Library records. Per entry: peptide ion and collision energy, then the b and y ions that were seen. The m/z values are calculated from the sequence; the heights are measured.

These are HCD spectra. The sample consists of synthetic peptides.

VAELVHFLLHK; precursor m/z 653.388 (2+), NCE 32
147.1128 27.6 <y1>
171.1128 76.0 <b2>
284.1717 46.8 <y2>
300.1554 100.0 <b3>
397.2558 22.4 <y3>
397.7372 19.8 <y6^2+>
413.2395 55.0 <b4>
447.2714 8.8 <y7^2+>
503.8135 24.5 <y8^2+>
510.3398 21.7 <y4>
512.3079 17.2 <b5>
568.3348 31.1 <y9^2+>
580.3348 11.2 <b10^2+>
603.8533 47.2 <y10^2+>
649.3668 28.5 <b6>
657.4083 44.7 <y5>
794.4672 98.3 <y6>
796.4352 23.0 <b7>
893.5356 47.8 <y7>
909.5193 28.5 <b8>
1006.6196 16.0 <y8>
1022.6033 34.8 <b9>
1135.6622 21.9 <y9>
1159.6622 5.8 <b10>
1206.6993 6.7 <y10>

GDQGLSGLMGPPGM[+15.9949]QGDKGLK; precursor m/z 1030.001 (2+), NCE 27
147.1128 10.9 <y1>
301.1143 8.6 <b3>
317.2183 13.0 <y3>
358.1357 16.6 <b4>
445.3133 25.2 <y4>
558.2518 15.0 <b6>
615.2733 16.1 <b7>
728.3574 21.6 <b8>
751.3787 22.9 <y15^2+>
794.8947 32.3 <y16^2+>
851.4368 12.6 <y17^2+>
859.3978 34.4 <b9>
879.9475 35.0 <y18^2+>
900.4062 17.0 <b19^2+>
916.4193 9.6 <b10>
943.9768 43.1 <y19^2+>
956.9482 11.8 <b20^2+>
1046.5299 12.8 <y10>
1143.5826 67.0 <y11>
1200.6041 100.0 <y12>
1331.6447 54.6 <y13>
1501.7501 26.8 <y15>
1588.7822 26.8 <y16>
1742.7837 11.1 <b18>

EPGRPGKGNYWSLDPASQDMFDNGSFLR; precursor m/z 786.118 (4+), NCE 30
175.1190 30.7 <y1>
227.1026 4.8 <b2>
284.1241 8.6 <b3>
288.2030 15.9 <y2>
435.2714 17.1 <y3>
440.2252 11.3 <b4>
478.2352 5.4 <y8^2+>
522.3035 13.4 <y4>
552.2706 7.3 <b15^3+>
579.3250 39.3 <y5>
604.9603 3.7 <b17^3+>
621.8044 2.7 <b11^2+>
665.3204 5.3 <b12^2+>
685.9888 5.5 <b19^3+>
693.3679 68.8 <y6>
721.8624 4.5 <b13^2+>
779.3759 91.0 <b14^2+>
792.8592 3.8 <y14^2+>
808.3948 100.0 <y7>
827.9023 4.5 <b15^2+>
863.4208 26.8 <b16^2+>
906.9368 13.4 <b17^2+>
955.4632 83.7 <y8>
1028.4796 24.3 <b19^2+>
1056.5221 6.5 <b10>
1086.5037 31.5 <y9>
1201.5306 29.2 <y10>
1329.6334 4.9 <b12>
1557.7445 11.7 <b14>